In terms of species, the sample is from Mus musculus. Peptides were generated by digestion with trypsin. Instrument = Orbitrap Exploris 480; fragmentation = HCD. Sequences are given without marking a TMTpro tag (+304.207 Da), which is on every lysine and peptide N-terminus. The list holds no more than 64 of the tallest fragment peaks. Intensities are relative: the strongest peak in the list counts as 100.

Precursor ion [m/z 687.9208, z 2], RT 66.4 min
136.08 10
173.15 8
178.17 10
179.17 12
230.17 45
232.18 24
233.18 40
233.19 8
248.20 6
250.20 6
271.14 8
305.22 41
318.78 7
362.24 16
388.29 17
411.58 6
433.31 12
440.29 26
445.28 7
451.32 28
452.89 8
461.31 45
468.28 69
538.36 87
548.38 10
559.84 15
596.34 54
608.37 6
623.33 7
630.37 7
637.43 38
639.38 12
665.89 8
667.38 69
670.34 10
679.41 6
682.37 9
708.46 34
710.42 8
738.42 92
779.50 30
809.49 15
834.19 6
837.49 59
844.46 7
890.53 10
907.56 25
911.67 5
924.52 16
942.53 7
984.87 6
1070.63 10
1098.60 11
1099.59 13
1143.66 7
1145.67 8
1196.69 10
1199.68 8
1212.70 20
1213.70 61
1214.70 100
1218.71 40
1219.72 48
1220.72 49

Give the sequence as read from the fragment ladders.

Taking the precursor at m/z 687.9208 with its charge of 2+, we get a neutral mass of 1373.827 Da.

y series, C-terminal residue first, counted from water plus a proton (19.018):
y1 451.32: +432.30 = K(+304.21)
y2 538.36: +87.04 = S
y3 637.43: +99.07 = V
y4 708.46: +71.03 = A
y5 779.50: +71.04 = A
y6 907.56: +128.06 = Q
Difference between MH+ and the last y ion: 467.27 = Y with the terminal +304.21

In the b series, reading runs from the N-terminus and begins at a proton (1.007):
b1 468.28: +467.27 = Y with the terminal +304.21
b2 596.34: +128.06 = Q
b3 667.38: +71.04 = A
b4 738.42: +71.04 = A
b5 837.49: +99.07 = V
b6 924.52: +87.03 = S
Remainder from the last b ion to MH+ minus water: 432.30 = K(+304.21)

YQAAVSK, calculated mass 1373.816 Da, is the peptide that was matched.

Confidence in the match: secure
Labelled peaks: 451.32 (y1) | 538.36 (y2) | 637.43 (y3) | 708.46 (y4) | 779.50 (y5) | 907.56 (y6) | 468.28 (b1) | 596.34 (b2) | 667.38 (b3) | 738.42 (b4) | 837.49 (b5) | 924.52 (b6) | 433.31 (y1-H2O) | 890.53 (y6-NH3) | 445.28 (y6-H2O++) | 440.29 (a1) | 639.38 (a3) | 710.42 (a4) | 809.49 (a5) | 679.41 (p-NH3++) | 271.14 (int. QAA) | 136.08 (imm(Y)) | 305.22 (tag ion)